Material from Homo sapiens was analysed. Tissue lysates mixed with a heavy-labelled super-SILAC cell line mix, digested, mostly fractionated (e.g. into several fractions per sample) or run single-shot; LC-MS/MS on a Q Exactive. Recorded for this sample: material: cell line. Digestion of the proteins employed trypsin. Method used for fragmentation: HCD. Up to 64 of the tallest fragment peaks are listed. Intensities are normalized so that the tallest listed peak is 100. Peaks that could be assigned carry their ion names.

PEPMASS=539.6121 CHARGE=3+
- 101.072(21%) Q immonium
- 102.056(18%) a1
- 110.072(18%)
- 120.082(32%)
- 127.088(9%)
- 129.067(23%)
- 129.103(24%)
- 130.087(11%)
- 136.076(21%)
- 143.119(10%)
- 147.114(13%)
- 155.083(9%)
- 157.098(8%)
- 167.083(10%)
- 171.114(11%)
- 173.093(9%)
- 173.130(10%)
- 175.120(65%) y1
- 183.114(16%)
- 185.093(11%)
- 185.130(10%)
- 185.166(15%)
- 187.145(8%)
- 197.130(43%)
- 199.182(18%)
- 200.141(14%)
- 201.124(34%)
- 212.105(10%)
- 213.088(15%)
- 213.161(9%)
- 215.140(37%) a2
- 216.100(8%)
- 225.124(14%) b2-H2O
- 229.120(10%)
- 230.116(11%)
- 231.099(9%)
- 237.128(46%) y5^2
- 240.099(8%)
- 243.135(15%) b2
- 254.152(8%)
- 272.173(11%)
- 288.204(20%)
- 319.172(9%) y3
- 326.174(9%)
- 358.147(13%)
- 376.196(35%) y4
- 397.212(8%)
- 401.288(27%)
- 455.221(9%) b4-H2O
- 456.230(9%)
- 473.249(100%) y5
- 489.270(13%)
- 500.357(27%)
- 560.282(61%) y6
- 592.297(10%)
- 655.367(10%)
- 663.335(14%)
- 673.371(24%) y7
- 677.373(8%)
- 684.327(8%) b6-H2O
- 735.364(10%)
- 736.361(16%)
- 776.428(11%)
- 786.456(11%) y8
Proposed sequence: EIETQTELLSPGSGR
Certainty: 99%
Calculated mass: 1615.8053 Da
Cleavages seen: 8 of 14
Residues whose order the peaks leave open: E1-I2, E3-E7, S13-G14